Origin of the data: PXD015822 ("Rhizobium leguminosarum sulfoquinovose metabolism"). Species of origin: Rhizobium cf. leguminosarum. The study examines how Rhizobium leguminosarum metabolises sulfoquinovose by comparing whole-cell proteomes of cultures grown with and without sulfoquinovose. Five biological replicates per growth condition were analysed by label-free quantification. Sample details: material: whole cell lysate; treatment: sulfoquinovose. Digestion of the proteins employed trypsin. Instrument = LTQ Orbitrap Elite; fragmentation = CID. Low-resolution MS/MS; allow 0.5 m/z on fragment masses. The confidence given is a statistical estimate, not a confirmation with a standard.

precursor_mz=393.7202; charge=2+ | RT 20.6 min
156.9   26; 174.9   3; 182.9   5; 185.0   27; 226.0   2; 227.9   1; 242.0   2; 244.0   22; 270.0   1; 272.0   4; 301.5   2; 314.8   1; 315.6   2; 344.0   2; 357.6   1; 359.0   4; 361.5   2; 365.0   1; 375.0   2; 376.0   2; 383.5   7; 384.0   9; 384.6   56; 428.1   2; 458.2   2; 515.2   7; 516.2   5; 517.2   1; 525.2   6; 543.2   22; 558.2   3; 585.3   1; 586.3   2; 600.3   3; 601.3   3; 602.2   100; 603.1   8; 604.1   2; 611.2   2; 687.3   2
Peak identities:
ion	m/z
y6	602.2
p-H2O 2+	384.6
b2	185.0
a2	156.9
y2 or a3	244.0
b6	543.2
y6 13C	603.1
b6-H2O	525.2
y3	359.0
b3	272.0
Peptide: AISGVDPK - 99%
Modifications: none
Formula: C34H59N9O12
Theoretical neutral mass: 785.4283 Da
Precursor neutral mass: 785.426 Da
Stretches of unproven order: A1-I2, G4-V5, P7-K8